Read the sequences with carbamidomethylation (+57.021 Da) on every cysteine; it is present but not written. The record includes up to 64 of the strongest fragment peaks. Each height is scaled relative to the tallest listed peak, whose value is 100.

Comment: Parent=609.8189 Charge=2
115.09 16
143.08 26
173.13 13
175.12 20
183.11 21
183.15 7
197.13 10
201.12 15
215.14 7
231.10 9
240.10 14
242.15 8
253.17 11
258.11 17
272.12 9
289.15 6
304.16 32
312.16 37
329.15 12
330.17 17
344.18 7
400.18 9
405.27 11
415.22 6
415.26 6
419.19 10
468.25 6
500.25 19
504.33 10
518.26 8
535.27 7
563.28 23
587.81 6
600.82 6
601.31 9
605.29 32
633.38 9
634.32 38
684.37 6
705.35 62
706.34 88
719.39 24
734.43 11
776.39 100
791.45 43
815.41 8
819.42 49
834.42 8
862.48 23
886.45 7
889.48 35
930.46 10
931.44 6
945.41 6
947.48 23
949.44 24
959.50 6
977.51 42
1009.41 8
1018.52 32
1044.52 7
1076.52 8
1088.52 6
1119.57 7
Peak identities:
y1 175.12
y5 563.28
y6 634.32
y7 705.35
y8 776.39
y9 889.48
y10 1018.52
y11 1119.57
b2 201.12
b3 330.17
b11 1044.52
b2-H2O 183.11
b3-H2O 312.16
a2 173.13
precursor-H2O(2+) 600.82
precursor-NH3(2+) 601.31
internal TEI 344.18
internal TEIA 415.22
Top hit: VTEIAAASETAR [99%]
Elemental formula: C50H87N15O20
Intensity explained: 39%
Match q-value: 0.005
Source protein: Deoxyuridine 5'-triphosphate nucleotidohydrolase (dut, Q2KDD4)
Protein positions: 135-146
Precursor neutral mass: 1217.623 Da
Stretches of unproven order: S8-A11
Probable co-eluting peptide: AAEQLTSVDER (2+), giving b2 143.08, b3 272.12, y2 304.16, b4 400.18, y3 419.19, y4 518.26, y5 605.29, y6 706.34, y7 819.42, y8 947.48

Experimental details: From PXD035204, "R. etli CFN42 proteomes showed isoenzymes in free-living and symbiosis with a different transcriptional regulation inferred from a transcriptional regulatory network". Taxonomy: Rhizobium etli CFN 42. The peptides result from digestion with trypsin. Setup: LTQ, HCD.